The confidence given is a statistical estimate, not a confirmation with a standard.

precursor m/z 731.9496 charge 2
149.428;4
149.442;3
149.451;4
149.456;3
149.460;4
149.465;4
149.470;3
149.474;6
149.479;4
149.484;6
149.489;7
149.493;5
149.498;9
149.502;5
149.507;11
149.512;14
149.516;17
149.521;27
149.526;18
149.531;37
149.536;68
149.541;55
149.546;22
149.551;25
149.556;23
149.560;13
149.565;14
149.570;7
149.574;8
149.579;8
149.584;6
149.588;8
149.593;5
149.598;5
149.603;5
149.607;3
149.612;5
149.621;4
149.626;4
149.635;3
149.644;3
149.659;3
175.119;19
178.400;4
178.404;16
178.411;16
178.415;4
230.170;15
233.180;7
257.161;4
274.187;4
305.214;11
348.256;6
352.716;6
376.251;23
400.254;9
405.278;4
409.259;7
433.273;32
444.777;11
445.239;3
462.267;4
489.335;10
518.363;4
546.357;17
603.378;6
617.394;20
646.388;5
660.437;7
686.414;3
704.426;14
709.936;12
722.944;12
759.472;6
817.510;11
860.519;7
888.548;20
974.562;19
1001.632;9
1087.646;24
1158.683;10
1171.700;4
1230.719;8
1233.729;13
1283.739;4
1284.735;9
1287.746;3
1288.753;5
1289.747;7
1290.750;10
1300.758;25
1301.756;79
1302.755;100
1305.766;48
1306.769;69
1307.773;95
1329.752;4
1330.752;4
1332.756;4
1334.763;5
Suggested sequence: [+304.2071]-AINTLALSTVR
Probability: 99%
Theoretical neutral mass: 1461.8840 Da | Precursor error: +0.5 ppm | Backbone bonds with an ion: 9 of 10 | Source protein: Negative elongation factor B (NELFB, Q8WX92) | Organism: Homo sapiens | Termini: one end was not made by the enzyme | Order taken from the database: S8-T9
Annotated peaks: 1087.646 [y10], 376.251 [b1], 888.548 [b6], 175.119 [y1], 974.562 [y9], 704.426 [b4], 722.944 [prec-H2O 2+], 817.510 [b5], 305.214 [cleaved tag], 489.335 [b2], 1001.632 [b7], 860.519 [y8], 348.256 [a1], 759.472 [y7], 603.378 [b3], 646.388 [y6], 274.187 [y2], 257.161 [y2-NH3], 1171.700 [b9-H2O], 462.267 [y4], 686.414 [b4-H2O], 445.239 [y4-NH3]

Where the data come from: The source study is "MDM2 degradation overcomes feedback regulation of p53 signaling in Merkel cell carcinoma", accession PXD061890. The biological source of the sample is Homo sapiens. The enzyme used for digestion was trypsin. Acquisition: HCD on Orbitrap Fusion Lumos.